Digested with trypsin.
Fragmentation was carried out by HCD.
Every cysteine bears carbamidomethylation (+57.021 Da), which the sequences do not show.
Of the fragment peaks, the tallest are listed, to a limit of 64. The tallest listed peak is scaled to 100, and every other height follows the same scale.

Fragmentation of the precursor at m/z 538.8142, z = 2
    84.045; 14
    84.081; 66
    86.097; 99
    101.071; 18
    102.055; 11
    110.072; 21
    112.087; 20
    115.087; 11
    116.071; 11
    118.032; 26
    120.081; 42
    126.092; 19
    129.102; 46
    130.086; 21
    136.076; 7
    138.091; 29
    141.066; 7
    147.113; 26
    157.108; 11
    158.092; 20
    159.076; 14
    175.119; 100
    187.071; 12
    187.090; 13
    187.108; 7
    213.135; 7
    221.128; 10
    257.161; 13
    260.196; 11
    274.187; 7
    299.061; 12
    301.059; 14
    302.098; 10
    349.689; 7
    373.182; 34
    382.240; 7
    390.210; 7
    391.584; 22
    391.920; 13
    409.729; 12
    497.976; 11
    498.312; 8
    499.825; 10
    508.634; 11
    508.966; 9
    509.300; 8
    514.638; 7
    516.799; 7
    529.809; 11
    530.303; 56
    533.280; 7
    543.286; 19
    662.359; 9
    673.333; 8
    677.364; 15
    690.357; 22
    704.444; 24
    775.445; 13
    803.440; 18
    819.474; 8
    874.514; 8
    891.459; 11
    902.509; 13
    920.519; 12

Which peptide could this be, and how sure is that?
RTDK(ac)FIVR
Confidence: fairly high, 90%

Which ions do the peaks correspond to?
[(86.097, "imm L/I"), (112.087, "imm R-NH3"), (120.081, "imm F"), (126.092, "imm K(ac)-NH3"), (157.108, "y1-H2O"), (158.092, "y1-NH3"), (175.119, "y1"), (257.161, "y2-NH3"), (274.187, "y2"), (373.182, "b3"), (529.809, "precursor-H2O 2+"), (530.303, "precursor-NH3 2+"), (543.286, "b4"), (662.359, "a5"), (673.333, "b5-NH3"), (690.357, "b5"), (704.444, "y5"), (775.445, "a6"), (803.440, "b6"), (819.474, "y6"), (874.514, "a7"), (902.509, "b7"), (920.519, "y7")]

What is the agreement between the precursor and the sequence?
That is an error of 0.0 ppm, since the calculated m/z is 538.8142.

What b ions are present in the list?
b3, b4, b5, b6 and b7.

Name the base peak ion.
At m/z 175.119 the ion is y1, which denotes the last residue (R), charge 1+.